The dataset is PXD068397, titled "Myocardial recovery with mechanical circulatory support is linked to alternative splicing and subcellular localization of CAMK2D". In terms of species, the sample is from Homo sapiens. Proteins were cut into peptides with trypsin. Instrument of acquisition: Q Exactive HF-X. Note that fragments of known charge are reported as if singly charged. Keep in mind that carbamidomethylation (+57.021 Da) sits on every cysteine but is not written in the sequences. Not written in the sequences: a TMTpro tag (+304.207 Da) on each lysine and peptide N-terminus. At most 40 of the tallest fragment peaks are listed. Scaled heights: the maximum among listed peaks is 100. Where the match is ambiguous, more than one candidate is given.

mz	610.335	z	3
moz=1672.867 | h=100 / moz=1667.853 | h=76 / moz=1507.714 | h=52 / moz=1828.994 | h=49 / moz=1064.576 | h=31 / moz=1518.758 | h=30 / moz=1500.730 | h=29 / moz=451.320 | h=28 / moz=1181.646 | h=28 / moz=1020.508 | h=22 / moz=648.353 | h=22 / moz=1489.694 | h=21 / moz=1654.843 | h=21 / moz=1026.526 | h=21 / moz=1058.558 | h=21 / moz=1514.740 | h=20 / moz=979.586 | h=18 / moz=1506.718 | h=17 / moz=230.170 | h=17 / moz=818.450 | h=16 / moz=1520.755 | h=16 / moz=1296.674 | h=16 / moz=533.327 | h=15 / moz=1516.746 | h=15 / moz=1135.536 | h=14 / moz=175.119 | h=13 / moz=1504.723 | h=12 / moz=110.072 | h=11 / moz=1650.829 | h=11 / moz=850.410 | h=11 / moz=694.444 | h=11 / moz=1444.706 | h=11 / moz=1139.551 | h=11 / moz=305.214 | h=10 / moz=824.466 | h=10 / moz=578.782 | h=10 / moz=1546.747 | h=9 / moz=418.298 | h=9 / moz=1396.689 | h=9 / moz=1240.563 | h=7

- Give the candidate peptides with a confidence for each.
  LDDSDREGSVK - 0.99

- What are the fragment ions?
  whole tag at 305.214 | b1 at 418.298 | y1 at 451.320 | b2 at 533.327 | b3 at 648.353 | y4 at 694.444 | b5 at 850.410 | y6 at 979.586 | y8 at 1181.646 | y9 at 1296.674 | prec at 1828.994

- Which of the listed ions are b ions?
  b1, b2, b3 and b5.

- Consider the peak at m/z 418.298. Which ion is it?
  The ion observed at m/z 418.298 is b1. It represents the first residue (L), charge 1+.

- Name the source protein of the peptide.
  Interferon-induced protein with tetratricopeptide repeats 5 (IFIT5, Q13325), residues 187 to 197.